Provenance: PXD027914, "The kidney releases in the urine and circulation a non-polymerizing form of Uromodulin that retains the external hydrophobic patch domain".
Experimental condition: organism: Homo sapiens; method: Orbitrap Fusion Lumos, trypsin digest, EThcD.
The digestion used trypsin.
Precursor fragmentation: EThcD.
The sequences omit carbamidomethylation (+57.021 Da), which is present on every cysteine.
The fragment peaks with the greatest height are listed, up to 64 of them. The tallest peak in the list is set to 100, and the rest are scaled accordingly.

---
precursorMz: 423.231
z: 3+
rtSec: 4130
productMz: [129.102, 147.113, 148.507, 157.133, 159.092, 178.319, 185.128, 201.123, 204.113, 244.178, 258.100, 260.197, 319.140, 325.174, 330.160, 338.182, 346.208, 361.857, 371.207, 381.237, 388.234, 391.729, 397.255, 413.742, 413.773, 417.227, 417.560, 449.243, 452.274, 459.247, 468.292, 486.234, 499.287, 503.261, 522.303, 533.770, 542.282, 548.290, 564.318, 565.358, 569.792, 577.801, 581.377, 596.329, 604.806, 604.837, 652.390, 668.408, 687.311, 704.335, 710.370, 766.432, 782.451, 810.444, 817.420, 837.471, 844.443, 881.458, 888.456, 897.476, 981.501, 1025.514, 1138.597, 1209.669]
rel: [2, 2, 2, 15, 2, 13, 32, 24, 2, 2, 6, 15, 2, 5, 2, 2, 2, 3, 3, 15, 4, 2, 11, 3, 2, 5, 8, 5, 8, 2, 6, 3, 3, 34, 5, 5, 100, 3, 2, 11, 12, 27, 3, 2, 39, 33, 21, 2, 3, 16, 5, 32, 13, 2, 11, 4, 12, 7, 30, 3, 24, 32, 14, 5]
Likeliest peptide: LAWDNSLAHLK (99%)
Formula: C58H90N16O16
Monoisotopic mass: 1266.6721 Da
Explained intensity: 75%
Backbone bonds with an ion: 10 of 10
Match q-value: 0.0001
Stretches of unproven order: none
Annotation: y1 147.113 | y2 260.197 | y3 397.255 | y4 468.292 | y5 581.377 | y6 668.408 | y7 782.451 | y7 2+ 391.729 | y8 897.476 | y8 2+ 449.243 | y9 2+ 542.282 | y9 3+ 361.857 | y10 2+ 577.801 | z2 244.178 | z3 381.237 | z4 452.274 | z5 565.358 | z6 652.390 | z7 766.432 | z8 881.458 | z10 2+ 569.792 | b2 185.128 | b3 371.207 | b4 486.234 | b6 687.311 | c3 388.234 | c4 503.261 | c6 704.335 | c7 817.420 | c8 888.456 | c9 1025.514 | c10 1138.597 | y1-H2O 129.102 | y9-NH3 2+ 533.770 | a2 157.133 | precursor-H2O 3+ 417.227 | precursor-NH3 3+ 417.560 | internal SL 201.123 | immonium W 159.092